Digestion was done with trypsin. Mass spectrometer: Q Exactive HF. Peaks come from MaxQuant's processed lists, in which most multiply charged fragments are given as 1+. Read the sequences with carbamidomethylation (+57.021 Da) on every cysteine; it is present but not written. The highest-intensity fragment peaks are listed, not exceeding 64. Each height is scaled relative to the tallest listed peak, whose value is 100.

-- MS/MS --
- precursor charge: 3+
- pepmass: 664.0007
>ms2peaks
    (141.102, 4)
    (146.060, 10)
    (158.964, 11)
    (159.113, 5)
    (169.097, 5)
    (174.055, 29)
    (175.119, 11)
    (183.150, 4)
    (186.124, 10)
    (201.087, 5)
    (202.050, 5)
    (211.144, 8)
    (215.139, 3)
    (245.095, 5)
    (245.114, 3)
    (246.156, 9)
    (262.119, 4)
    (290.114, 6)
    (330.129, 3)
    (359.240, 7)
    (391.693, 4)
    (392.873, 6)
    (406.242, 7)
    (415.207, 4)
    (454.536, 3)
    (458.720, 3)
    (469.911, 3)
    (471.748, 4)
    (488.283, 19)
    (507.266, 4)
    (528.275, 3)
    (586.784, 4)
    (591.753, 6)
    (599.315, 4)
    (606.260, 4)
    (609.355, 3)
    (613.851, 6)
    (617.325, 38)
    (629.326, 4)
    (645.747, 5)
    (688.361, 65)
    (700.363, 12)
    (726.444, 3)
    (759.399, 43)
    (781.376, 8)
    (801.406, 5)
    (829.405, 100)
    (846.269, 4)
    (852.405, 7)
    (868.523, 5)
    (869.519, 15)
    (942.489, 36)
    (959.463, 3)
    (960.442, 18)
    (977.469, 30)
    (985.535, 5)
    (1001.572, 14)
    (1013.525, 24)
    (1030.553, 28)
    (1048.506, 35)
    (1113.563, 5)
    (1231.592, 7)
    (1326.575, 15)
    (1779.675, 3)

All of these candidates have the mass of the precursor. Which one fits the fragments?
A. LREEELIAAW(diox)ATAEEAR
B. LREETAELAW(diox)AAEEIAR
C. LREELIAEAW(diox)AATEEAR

Option B. Count of matched b and y ions: 3 for A, 19 for B and 3 for C.

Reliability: very likely
What each peak is: 175.119 = y1; 201.087 = int. AE; 246.156 = y2; 262.119 = int. AW(diox)-CO; 290.114 = int. AW(diox); 330.129 = int. AEE; 359.240 = y3; 415.207 = b7++; 471.748 = b8++; 488.283 = y4; 507.266 = b9++; 528.275 = b4; 599.315 = y5-H2O; 617.325 = y5; 629.326 = b5; 688.361 = y6; 700.363 = b6; 759.399 = y7; 801.406 = a7; 829.405 = b7; 942.489 = b8; 959.463 = y8-H2O; 960.442 = y8-NH3; 977.469 = y8; 985.535 = a9; 1013.525 = b9; 1048.506 = y9; 1231.592 = b10